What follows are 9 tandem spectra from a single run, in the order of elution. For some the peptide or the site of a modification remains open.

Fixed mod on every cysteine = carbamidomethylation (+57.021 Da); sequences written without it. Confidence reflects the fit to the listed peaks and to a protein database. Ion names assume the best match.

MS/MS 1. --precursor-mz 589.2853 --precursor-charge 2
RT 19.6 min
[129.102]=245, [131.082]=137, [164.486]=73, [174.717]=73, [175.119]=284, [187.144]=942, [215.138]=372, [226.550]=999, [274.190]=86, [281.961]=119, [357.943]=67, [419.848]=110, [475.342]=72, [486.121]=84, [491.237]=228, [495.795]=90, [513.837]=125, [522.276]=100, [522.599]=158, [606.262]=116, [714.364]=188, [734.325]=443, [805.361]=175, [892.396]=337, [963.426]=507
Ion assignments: 175.119 (y1) | 274.190 (y2) | 491.237 (y4) | 606.262 (y5) | 734.325 (y7) | 805.361 (y8) | 892.396 (y9) | 963.426 (y10) | 215.138 (b2) | 187.144 (a2)
Best candidate: TLASAGADGCVR, very high, 99%
Mods: only the fixed ones; Elemental formula: C46H80N16O18S; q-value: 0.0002

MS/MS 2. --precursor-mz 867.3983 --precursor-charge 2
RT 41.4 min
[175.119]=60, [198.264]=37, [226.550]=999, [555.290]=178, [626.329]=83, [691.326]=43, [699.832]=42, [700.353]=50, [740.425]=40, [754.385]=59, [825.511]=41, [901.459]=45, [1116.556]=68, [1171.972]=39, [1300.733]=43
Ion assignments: 175.119 (y1) | 555.290 (y5) | 626.329 (y6) | 754.385 (y7) | 901.459 (y8) | 1116.556 (y10) | 699.832 (y13^2) | 691.326 (y13-17^2)
Best candidate: GYDPGQNTFQAPPADR, high, 90%
Mods: none; Elemental formula: C75H108N22O26; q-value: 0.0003

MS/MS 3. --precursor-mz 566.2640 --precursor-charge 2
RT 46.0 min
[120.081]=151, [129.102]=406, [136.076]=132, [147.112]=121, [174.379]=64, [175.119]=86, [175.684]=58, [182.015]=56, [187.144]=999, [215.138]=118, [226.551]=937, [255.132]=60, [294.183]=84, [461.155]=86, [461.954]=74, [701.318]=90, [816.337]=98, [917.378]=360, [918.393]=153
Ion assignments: 147.112 (y1) | 294.183 (y2) | 701.318 (y5) | 816.337 (y6) | 917.378 (y7) | 215.138 (b2) | 129.102 (y1-18) | 187.144 (a2) | 120.081 (imm(F)) | 136.076 (imm(Y))
Best candidate: TLTDDEYFK, very high, 99%
Mods: none; Elemental formula: C51H74N10O19; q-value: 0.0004

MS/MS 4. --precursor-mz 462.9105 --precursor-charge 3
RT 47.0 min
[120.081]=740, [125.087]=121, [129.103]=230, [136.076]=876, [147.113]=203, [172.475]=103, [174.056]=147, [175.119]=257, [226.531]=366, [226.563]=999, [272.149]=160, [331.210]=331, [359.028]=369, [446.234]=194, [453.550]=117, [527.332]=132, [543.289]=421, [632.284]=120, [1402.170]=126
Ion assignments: 175.119 (y1) | 331.210 (y3) | 446.234 (y4) | 543.289 (y5) | 272.149 (y5^2) | 632.284 (b5) | 120.081 (imm(F)) | 136.076 (imm(Y))
Best candidate: FPSHYLVPDGVR, high, 90%
Mods: none; Elemental formula: C65H95N17O17; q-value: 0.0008

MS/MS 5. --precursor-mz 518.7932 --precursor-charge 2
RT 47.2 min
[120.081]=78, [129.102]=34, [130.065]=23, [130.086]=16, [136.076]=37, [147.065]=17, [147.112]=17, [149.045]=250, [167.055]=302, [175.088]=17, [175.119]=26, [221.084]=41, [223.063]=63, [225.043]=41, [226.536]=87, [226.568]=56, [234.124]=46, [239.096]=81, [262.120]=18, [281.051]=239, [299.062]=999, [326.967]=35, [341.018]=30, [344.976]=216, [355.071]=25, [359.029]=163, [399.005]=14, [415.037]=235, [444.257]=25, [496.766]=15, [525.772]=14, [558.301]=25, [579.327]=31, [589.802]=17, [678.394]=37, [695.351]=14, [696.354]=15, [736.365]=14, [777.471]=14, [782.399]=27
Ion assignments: 175.119 (y1) | 579.327 (y5) | 678.394 (y6) | 777.471 (y7) | 120.081 (imm(F))
Best candidate: TGTVVFLGSR, high, 90%
Mods: none; Elemental formula: C46H77N13O14; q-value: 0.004

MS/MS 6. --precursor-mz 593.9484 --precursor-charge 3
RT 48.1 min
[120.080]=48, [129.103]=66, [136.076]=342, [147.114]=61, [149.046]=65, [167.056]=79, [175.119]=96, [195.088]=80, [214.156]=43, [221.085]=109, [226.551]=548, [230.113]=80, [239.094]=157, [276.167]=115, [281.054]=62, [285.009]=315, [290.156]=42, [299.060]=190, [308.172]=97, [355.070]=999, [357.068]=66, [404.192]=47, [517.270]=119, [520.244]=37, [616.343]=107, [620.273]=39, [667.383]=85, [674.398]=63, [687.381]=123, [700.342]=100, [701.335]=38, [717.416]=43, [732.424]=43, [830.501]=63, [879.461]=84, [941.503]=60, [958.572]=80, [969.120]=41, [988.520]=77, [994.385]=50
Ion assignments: 175.119 (y1) | 404.192 (y3) | 517.270 (y4) | 616.343 (y5) | 687.381 (y6) | 994.385 (b8) | 136.076 (imm(Y))
Best candidate: ENASHEYYVAVLNDR, high, 90%
Mods: none; Elemental formula: C77H114N22O27; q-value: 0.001

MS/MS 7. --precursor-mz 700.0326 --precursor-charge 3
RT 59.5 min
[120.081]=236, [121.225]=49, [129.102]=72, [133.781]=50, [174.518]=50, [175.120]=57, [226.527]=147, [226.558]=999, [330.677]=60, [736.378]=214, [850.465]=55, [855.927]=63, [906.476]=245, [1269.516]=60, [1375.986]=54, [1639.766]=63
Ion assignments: 175.120 (y1) | 736.378 (y6) | 906.476 (y8) | 330.677 (b6^2) | 120.081 (b2-18^2)
Best candidate: KQFGQAVGTFQGLSFQQAR, low, 60%

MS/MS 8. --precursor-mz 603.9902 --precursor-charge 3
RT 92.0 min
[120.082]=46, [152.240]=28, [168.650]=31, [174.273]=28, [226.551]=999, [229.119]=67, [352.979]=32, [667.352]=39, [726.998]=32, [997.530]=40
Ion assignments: 667.352 (y5) | 997.530 (y8) | 229.119 (b2) | 120.082 (imm(F))
Best candidate: IDVAETLAAMKPTFFR, low, 60%

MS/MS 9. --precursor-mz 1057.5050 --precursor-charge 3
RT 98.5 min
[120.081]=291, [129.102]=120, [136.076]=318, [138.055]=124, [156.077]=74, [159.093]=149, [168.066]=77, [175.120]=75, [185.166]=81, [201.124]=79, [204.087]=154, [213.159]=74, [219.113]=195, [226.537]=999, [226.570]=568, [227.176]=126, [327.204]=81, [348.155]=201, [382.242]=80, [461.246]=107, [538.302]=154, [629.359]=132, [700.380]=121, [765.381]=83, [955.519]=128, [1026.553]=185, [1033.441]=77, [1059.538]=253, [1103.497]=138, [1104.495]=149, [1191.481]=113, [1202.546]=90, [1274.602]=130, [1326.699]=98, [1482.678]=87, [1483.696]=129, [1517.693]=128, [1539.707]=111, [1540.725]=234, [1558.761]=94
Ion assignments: 461.246 (y3) | 700.380 (y6) | 1103.497 (y10) | 1202.546 (y11) | 129.102 (y1-18) | 120.081 (imm(F)) | 136.076 (imm(Y)) | 159.093 (imm(W)) | 1104.495 (y10 13C)
Best candidate: KEWPSEFLTSDLMGYLAVADGCPAAWQK, low, 60%

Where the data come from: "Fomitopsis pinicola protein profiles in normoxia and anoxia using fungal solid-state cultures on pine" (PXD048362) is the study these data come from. Sample from Fomitopsis pinicola. Digestion protease: trypsin. The instrument in this experiment was Orbitrap Exploris 480.